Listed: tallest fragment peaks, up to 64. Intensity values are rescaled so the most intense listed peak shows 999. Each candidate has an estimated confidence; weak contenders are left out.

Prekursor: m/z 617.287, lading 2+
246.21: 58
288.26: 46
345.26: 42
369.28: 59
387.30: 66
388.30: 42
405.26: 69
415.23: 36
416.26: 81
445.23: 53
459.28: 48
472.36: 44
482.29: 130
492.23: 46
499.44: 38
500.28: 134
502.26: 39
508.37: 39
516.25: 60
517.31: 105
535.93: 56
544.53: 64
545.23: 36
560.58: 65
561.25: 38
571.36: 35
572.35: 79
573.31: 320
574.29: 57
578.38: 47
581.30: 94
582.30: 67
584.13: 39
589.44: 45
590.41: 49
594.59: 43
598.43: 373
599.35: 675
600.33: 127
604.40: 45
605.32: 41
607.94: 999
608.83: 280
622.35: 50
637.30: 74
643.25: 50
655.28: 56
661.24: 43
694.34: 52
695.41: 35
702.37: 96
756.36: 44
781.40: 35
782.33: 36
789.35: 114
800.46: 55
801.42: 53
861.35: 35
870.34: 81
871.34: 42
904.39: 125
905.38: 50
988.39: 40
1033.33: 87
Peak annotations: 246.21 [y2 +AR], 345.26 [y3 +V], 459.28 [y4 +N], 516.25 [y5 +G], 573.31 [y6 +G], 702.37 [y7 +E], 789.35 [y8 +S], 904.39 [y9 +D], 1033.33 [y10 +E], 517.31 [y10(2+)], 445.23 [b4], 661.24 [b6 +SE], 988.39 [b10], 643.25 [b6-18], 861.35 [a9], 607.94 [prec-18(2+)], 574.29 [y6 13C], 905.38 [y9 13C]
Suggested sequence: LSEDSEGGNVAR - 99%
Mods: none
Elemental formula: C48H80N16O22
Theoretical neutral mass: 1232.5633 Da
Backbone bonds with an ion: 9 of 11
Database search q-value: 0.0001
Neutral mass: 1232.559 Da
Stretches of unproven order: L1-S2, A11-R12

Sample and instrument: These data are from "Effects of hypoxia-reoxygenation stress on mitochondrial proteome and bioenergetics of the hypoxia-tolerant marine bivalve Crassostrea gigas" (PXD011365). Sample: Magallana gigas. Conditions of this sample: material: gill mitochondria; extract: phosphoprotein-enriched mitochondrial proteins. Digested with trypsin. Fragment masses are of low resolution, good to about 0.5 m/z.